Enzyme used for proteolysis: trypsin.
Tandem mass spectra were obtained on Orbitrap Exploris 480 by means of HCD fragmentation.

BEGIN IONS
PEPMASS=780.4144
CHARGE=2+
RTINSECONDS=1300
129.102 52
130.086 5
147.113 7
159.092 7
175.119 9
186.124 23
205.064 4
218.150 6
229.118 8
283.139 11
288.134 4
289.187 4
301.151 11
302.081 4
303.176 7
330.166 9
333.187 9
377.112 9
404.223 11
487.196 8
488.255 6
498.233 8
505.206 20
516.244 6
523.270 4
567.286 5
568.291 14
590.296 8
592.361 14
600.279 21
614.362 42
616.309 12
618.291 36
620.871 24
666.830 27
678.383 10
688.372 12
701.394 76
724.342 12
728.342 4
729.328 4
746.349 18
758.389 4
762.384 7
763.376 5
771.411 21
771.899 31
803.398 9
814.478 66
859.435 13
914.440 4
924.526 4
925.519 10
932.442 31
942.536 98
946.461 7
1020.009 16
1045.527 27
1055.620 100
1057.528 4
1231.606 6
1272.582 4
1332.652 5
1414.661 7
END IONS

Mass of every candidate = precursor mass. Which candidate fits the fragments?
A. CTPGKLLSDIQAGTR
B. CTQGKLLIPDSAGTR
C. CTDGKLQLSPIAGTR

(C)

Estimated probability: 0.99
Assigned peaks:
175.119,y1
186.124,internal-GK
205.064,b2
301.151,internal-DGK
302.081,b3-H2O
333.187,y3
377.112,b4
404.223,y4
487.196,b5-H2O
505.206,b5
590.296,a6
592.361,y11 2+
600.279,b6-H2O
614.362,y6
618.291,b6
620.871,y12 2+
678.383,y13 2+
701.394,y7
728.342,b7-H2O
729.328,b7-NH3
746.349,b7
771.411,prec-H2O 2+
771.899,prec-NH3 2+
814.478,y8
859.435,b8
924.526,y9-H2O
942.536,y9
946.461,b9
1055.620,y10